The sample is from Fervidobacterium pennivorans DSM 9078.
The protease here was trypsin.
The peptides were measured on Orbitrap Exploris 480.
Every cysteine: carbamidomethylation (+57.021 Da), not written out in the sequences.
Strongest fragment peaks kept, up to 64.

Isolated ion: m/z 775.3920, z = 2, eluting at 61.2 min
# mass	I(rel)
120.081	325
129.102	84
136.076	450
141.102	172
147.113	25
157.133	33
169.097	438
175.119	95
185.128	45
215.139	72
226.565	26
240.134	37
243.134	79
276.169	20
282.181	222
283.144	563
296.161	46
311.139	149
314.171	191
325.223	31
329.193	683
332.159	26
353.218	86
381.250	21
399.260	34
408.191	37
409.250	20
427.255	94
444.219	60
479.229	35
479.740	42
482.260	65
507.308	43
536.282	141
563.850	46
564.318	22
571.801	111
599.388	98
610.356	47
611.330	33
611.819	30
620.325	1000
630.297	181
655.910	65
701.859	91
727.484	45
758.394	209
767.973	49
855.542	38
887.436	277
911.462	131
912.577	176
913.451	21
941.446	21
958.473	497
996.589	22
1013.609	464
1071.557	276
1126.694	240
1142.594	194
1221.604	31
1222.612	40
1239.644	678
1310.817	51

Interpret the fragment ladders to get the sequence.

The precursor appears at m/z 775.3920 with charge 2+; its neutral mass is 1548.769 Da.

Reading the y ions from the C-terminus, with water plus a proton (19.018) as the start:
y1 175.119: +156.101 = R
y3 329.193: +154.074 = a gap that could be G + P
y4 444.219: +115.026 = D
y5 630.297: +186.078 = W
y6 758.394: +128.097 = K
y7 887.436: +129.042 = E
y8 958.473: +71.037 = A
y9 1071.557: +113.084 = L/I
y10 1142.594: +71.037 = A
y11 1239.644: +97.050 = P
From the end of the y ladder to the whole peptide (MH+): 310.13 = a gap that could be F + Y

The b series goes from the N-terminus, and its starting value is a proton (1.007):
b2 311.139: +310.132 = a gap that could be F + Y
b3 408.191: +97.052 = P
b4 479.229: +71.038 = A

Together the steps give [310.132]PALAEKWD[154.074]R, with each open stretch written as its mass. Leu and Ile weigh the same, so both are written L.

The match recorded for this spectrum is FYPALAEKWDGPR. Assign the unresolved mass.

Gap 310.132 -> FY (310.132)
Gap 154.074 -> GP (154.074)
The peptide's calculated mass is 1548.773 Da.

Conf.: 99%
Assigned peaks: 120.081 [immonium F] | 136.076 [immonium Y] | 141.102 [int PA-CO] | 157.133 [int AL-CO] | 169.097 [int PA] | 175.119 [y1] | 185.128 [int AL] | 282.181 [int PAL] | 283.144 [a2] | 296.161 [int LAE-H2O] | 311.139 [b2] | 314.171 [int LAE] | 329.193 [y3] | 332.159 [int YPA] | 353.218 [int PALA] | 408.191 [b3] | 444.219 [y4] | 479.229 [b4] | 479.740 [y8 2+] | 482.260 [int PALAE] | 536.282 [y9 2+] | 571.801 [y10 2+] | 610.356 [int PALAEK] | 611.819 [y11-NH3 2+] | 620.325 [y11 2+] | 630.297 [y5] | 701.859 [y12 2+] | 758.394 [y6] | 887.436 [y7] | 941.446 [y8-NH3] | 958.473 [y8] | 1071.557 [y9] | 1142.594 [y10] | 1222.612 [y11-NH3] | 1239.644 [y11]